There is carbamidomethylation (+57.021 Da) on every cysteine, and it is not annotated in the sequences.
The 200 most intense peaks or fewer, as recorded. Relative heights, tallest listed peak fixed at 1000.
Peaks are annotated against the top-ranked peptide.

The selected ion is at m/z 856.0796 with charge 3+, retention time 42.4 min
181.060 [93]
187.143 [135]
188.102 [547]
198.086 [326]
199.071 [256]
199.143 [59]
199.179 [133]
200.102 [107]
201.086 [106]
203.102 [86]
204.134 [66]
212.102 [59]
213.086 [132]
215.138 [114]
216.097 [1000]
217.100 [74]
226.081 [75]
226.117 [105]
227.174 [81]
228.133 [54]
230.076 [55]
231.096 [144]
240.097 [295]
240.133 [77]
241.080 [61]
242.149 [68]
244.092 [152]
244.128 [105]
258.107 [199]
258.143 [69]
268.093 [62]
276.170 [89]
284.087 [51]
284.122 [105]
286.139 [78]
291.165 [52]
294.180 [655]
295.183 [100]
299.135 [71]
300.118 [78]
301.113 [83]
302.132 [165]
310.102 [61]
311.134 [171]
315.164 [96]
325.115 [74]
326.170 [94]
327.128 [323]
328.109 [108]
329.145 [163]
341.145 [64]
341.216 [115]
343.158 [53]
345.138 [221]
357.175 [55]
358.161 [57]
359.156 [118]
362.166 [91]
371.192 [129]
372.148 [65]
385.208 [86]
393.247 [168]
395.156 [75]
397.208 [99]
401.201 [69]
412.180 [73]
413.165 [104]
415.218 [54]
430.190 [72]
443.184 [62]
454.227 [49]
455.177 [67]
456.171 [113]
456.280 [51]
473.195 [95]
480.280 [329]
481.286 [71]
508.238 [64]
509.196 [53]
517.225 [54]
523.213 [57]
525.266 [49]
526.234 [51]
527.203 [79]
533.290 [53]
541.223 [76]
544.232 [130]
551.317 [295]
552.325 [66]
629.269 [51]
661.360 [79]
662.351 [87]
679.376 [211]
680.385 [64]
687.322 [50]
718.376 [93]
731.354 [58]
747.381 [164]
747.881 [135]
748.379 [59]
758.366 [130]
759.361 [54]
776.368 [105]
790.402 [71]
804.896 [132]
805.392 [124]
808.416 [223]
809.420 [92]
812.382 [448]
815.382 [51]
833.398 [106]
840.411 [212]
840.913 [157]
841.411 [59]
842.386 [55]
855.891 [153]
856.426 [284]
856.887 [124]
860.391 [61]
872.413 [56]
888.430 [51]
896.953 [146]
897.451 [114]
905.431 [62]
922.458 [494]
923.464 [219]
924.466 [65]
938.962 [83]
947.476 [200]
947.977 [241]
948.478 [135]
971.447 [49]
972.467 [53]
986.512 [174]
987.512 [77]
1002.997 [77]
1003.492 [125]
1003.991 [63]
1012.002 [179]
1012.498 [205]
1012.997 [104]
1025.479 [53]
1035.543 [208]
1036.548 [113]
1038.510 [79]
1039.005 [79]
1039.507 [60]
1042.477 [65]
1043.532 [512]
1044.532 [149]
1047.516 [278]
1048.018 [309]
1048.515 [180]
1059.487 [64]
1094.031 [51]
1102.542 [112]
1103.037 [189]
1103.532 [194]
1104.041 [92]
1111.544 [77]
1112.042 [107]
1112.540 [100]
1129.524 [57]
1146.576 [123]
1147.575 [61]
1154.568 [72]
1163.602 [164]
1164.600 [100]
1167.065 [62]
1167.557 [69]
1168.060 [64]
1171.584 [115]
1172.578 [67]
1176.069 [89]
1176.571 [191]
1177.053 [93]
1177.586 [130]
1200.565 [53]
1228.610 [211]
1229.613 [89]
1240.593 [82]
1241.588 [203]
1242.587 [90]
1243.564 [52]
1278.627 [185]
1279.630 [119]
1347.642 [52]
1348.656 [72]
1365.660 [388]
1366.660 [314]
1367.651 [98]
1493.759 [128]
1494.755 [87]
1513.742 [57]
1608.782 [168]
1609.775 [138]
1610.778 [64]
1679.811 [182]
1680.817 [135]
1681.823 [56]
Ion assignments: b2 (216.097), y2 (294.180), a2 (188.102), y8 (922.458), y12 (1365.660), y4 (480.280), b2-H2O (198.086), b3-H2O (327.128), y12 13C (1366.660), y19++ 13C (1048.018), int EQ-H2O (240.097), y5 (551.317), y19++ (1047.516), b2-NH3 (199.071), y17++ 13C (947.977), y7 (808.416), b3 (345.138), y8 13C (923.464), y15++ (840.411), y6 (679.376), y9 (1035.543), y18++ 13C (1012.498), y17++ (947.476), int EQ (258.107), y20-NH3++ 13C (1103.532), y21++ 13C (1176.571), y20-NH3++ (1103.037), y11 (1278.627), y15 (1679.811), y19++ 13C2 (1048.515), y18++ (1012.002), int EQA-H2O (311.134), y3 (393.247), y14 (1608.782), int AET (302.132), y13++ (747.381), y10 (1163.602), int EQA (329.145), y15++ 13C (840.913), int DQ (244.092), y16++ (896.953), int TE (231.096), y14 13C (1609.775), y17++ 13C2 (948.478), int TL-CO (187.143), y15 13C (1680.817), y13++ 13C (747.881), int TE-H2O (213.086), y14++ (804.896), b5 (544.232), y13 (1493.759), y18-NH3++ (1003.492), y14++ 13C (805.392), y10-NH3 (1146.576), y11 13C (1279.630), int TEQ (359.156), int TL (215.138), y16++ 13C (897.451), b4-NH3 (456.171), y9 13C (1036.548), y20-H2O++ (1102.542), b3-NH3 (328.109), int QA (200.102), y20++ 13C (1112.042), int AE (201.086), int DK (244.128), int AET-H2O (284.122), y18++ 13C2 (1012.997), y10 13C (1164.600), y20++ 13C2 (1112.540), y2 13C (295.183), int ADK (315.164), b4 (473.195), y7 13C (809.420), y20-NH3++ 13C2 (1104.041), y21++ (1176.069), y2-H2O (276.170), y13 13C (1494.755), y6-NH3 (662.351), int TE-CO (203.102), y17-NH3++ (938.962), y19-H2O++ 13C (1039.005), y19-H2O++ (1038.510), b5-NH3 (527.203), y6-H2O (661.360), int ASV-H2O (240.133), y20++ (1111.544), y18-H2O++ (1002.997), b2 13C (217.100), int TEQA (430.190), y12-H2O 13C (1348.656), y4 13C (481.286), y7-H2O (790.402), int ASV (258.143), int TLAD (401.201), y21-H2O++ 13C (1167.557), int QL (242.149), y5 13C (552.325), y8 13C2 (924.466), int NEQ (372.148), y21-H2O++ 13C2 (1168.060), int TEQ-H2O (341.145), y14 13C2 (1610.778), y6 13C (680.385), y18-NH3++ 13C (1003.991), y8-NH3 (905.431), y21-H2O++ (1167.065), int NEQA (443.184), y10-NH3 13C (1147.575), y19-H2O++ 13C2 (1039.507), y15++ 13C2 (841.411), y13++ 13C2 (748.379), y15 13C2 (1681.823), int DQL (357.175), int AETL (415.218), int LN (228.133), y12-H2O (1347.642)
Matches:
1) NTEQAETLADKSDQLNEQASVFK	firm, 99%
Modified residues: none
Molecular formula: C107H172N30O43
Matched intensity: 70%
Cleavages seen: 20 of 22
Organism: Phaeodactylum tricornutum
Neutral mass: 2565.217 Da
Stretches of unproven order: N1-T2, F22-K23

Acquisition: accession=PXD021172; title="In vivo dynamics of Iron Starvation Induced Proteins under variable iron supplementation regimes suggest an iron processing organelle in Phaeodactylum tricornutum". The sample was sourced from Phaeodactylum tricornutum. The sample: material: cells. Peptides were produced with trypsin as the protease. Acquired on Q Exactive Plus.